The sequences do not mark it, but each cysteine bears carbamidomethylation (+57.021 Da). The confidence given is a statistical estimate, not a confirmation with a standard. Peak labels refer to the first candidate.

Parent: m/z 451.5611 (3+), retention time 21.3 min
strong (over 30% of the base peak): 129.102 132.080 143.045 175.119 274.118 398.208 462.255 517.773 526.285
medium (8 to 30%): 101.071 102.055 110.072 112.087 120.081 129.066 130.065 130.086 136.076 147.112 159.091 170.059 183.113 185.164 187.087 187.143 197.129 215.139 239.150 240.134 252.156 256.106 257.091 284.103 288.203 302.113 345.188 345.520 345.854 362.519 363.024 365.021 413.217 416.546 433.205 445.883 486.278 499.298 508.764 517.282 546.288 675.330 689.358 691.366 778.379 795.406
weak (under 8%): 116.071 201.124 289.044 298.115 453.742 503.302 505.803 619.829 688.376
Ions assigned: {"175.119": "y1 +R", "503.302": "y4 +TAR", "252.156": "y4(2+)", "795.406": "y6 +YE", "398.208": "y6(2+)", "462.255": "y7(2+) +K", "526.285": "y8(2+) +Q", "413.217": "y9(3+) +W", "302.113": "b2 +DW", "486.278": "y4-NH3", "778.379": "y6-NH3", "453.742": "y7-NH3(2+)", "517.282": "y8-H2O(2+)", "517.773": "y8-NH3(2+)", "284.103": "b2-H2O", "274.118": "a2", "445.883": "prec-NH3(3+)", "101.071": "Q immonium", "102.055": "E immonium", "112.087": "R-NH3 immonium", "136.076": "Y immonium", "159.091": "W immonium"}
Likeliest peptide: DWQKYETARR
Match confidence: very high
Mods: none
Chemical formula: C59H89N19O18
Error: -1.3 ppm
Explained intensity: 52%
From protein: DNA topoisomerase 1 (TOP1, P11387)
Position in protein: 440-449
Taxon: Homo sapiens
Precursor neutral mass: 1351.661 Da
Stretches of unproven order: Y5-E6, T7-R9

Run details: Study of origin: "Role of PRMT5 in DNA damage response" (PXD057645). The sample derives from Homo sapiens. Recorded for this sample: treatment: untreated. Peptides were generated by digestion with trypsin. Fragmentation was carried out by HCD, with Orbitrap Exploris 240 as the instrument.